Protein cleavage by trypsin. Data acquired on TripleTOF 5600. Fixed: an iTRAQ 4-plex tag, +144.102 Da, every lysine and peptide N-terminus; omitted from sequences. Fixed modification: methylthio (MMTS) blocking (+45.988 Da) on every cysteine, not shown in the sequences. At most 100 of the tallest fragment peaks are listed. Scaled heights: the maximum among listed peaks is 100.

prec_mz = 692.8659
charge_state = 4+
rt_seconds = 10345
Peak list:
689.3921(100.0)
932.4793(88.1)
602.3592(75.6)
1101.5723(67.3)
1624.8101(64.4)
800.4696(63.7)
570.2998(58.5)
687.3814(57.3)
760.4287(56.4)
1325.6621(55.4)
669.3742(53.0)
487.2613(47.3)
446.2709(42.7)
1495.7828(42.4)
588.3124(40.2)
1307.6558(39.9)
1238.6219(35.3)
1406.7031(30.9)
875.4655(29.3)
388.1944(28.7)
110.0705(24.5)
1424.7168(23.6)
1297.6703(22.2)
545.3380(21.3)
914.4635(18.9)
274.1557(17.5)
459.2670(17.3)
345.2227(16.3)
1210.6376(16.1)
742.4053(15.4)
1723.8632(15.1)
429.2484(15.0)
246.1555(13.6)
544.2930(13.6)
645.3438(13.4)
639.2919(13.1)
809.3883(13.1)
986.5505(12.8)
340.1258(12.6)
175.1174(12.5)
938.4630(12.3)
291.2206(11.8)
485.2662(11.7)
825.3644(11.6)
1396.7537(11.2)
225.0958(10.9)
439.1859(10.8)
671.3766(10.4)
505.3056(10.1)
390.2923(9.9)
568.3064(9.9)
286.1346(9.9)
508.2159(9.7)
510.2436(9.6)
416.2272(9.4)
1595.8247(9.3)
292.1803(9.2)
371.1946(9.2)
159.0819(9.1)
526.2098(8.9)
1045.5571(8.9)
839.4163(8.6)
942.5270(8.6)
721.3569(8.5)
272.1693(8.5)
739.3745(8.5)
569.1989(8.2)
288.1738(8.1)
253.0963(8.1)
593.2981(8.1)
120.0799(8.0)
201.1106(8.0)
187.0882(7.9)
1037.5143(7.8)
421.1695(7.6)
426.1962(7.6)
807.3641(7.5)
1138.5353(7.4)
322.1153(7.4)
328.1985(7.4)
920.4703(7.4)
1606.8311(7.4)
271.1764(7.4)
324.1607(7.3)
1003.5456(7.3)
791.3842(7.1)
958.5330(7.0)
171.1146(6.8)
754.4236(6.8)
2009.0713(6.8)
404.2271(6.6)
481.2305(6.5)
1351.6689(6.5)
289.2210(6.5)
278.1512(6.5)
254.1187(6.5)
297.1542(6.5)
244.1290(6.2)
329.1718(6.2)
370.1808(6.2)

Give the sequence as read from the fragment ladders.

The precursor, m/z 692.8659 with charge state 4+, has neutral mass 2767.434 Da.

y series, read from the C-terminus, starting from water plus a proton (19.018):
y1 175.1174: +156.0996 = R
y3 345.2227: +170.1053 = a mass that would fit A + V, or G + L/I
y4 446.2709: +101.0482 = T
y5 545.3380: +99.0671 = V
y6 602.3592: +57.0212 = G
y7 689.3921: +87.0329 = S
y8 760.4287: +71.0366 = A
y9 875.4655: +115.0368 = D
y10 932.4793: +57.0138 = G
y11 1045.5571: +113.0778 = L/I
Gap between the last y ion and the whole peptide (MH+): 1722.88 = residues left unassigned

b ladder (N-terminus first), start = proton (1.007):
b1 274.1557: +273.1484 = E with the terminal +144.10
b2 388.1944: +114.0387 = N
b3 487.2613: +99.0669 = V
b4 588.3124: +101.0511 = T
b5 687.3814: +99.0690 = V
b6 800.4696: +113.0882 = L/I
b7 986.5505: +186.0809 = W
b8 1101.5723: +115.0218 = D
b9 1238.6219: +137.0496 = H
b10 1325.6621: +87.0402 = S
b11 1424.7168: +99.0547 = V
b13 1624.8101: +200.0933 = a mass that would fit A + E
b14 1723.8632: +99.0531 = V

Sequence with mass gaps: ENVTVLWDHSV[200.0933 Da]VLGDASGVT[170.1053 Da]R. Read L as L or I.

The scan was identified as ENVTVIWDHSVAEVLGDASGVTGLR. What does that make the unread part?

The gap of 200.0933 is AE, calculated 200.080.
The gap of 170.1053 is GL, calculated 170.106.
Total: 2767.426 Da calculated, 2767.434 Da from the precursor.

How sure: 0.99
Fragment matches: 175.1174 y1 +R | 345.2227 y3 +GL | 446.2709 y4 +T | 545.3380 y5 +V | 602.3592 y6 +G | 689.3921 y7 +S | 760.4287 y8 +A | 875.4655 y9 +D | 932.4793 y10 +G | 1045.5571 y11 +L | 274.1557 b1 +E | 388.1944 b2 +N | 487.2613 b3 +V | 588.3124 b4 +T | 687.3814 b5 +V | 800.4696 b6 +I | 986.5505 b7 +W | 1101.5723 b8 +D | 1238.6219 b9 +H | 1325.6621 b10 +S | 1424.7168 b11 +V | 1495.7828 b12 +A | 1624.8101 b13 +E | 1723.8632 b14 +V | 1297.6703 b24^2+ | 271.1764 y2-NH3 | 328.1985 y3-NH3 | 429.2484 y4-NH3 | 671.3766 y7-H2O | 914.4635 y10-H2O | 370.1808 b2-H2O | 570.2998 b4-H2O | 669.3742 b5-H2O | 1307.6558 b10-H2O | 1406.7031 b11-H2O | 739.3745 b12-H2O^2+ | 246.1555 a1 | 459.2670 a3 | 1210.6376 a9 | 171.1146 int VA | 225.0958 int HS | 244.1290 int SGV | 322.1153 int DHS-H2O | 340.1258 int DHS | 110.0705 imm. H